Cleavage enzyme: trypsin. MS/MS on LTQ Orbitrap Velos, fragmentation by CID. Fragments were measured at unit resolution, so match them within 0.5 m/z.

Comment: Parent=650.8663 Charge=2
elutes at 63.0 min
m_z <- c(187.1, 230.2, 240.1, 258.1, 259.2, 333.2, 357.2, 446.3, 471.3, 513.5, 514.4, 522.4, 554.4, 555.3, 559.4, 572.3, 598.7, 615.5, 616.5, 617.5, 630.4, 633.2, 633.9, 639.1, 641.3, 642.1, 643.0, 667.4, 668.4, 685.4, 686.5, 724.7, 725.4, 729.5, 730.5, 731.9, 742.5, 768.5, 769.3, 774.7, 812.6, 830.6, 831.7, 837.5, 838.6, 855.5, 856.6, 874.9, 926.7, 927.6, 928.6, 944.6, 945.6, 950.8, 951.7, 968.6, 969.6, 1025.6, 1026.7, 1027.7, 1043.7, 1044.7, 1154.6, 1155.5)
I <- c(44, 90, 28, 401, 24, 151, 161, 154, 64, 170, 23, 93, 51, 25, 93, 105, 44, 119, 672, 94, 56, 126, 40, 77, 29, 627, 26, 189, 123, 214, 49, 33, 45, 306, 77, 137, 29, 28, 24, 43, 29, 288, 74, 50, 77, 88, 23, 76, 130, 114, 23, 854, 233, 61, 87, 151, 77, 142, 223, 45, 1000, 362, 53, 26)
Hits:
1. AWVNTLGLLGEK - 99%
Modified residues: none
Monoisotopic mass: 1299.7187 Da
Explained intensity: 87%
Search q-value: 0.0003
Precursor neutral mass: 1299.718 Da
Peaks accounted for: 230.2 is a2; 240.1 is b2-H2O; 258.1 is b2; 333.2 is y3; 357.2 is b3; 446.3 is y4; 471.3 is b4; 513.5 is y10-H2O^2+; 522.4 is y10^2+; 554.4 is b5-H2O; 559.4 is y5; 572.3 is b5; 615.5 is y11^2+; 616.5 is y6; 617.5 is y6 M+1; 642.1 is prec-H2O^2+; 667.4 is b6-H2O; 685.4 is b6; 686.5 is b6 M+1; 725.4 is b7-NH3; 729.5 is y7; 730.5 is y7 M+1; 742.5 is b7; 812.6 is y8-H2O; 830.6 is y8; 831.7 is y8 M+1; 837.5 is b8-H2O; 838.6 is b8-NH3; 855.5 is b8; 856.6 is b8 M+1; 926.7 is y9-H2O; 944.6 is y9; 945.6 is y9 M+1; 951.7 is b9-NH3; 968.6 is b9; 969.6 is b9 M+1; 1025.6 is b10; 1026.7 is y10-NH3; 1027.7 is y10-NH3 M+1; 1043.7 is y10; 1044.7 is y10 M+1; 1154.6 is b11; 1155.5 is b11 M+1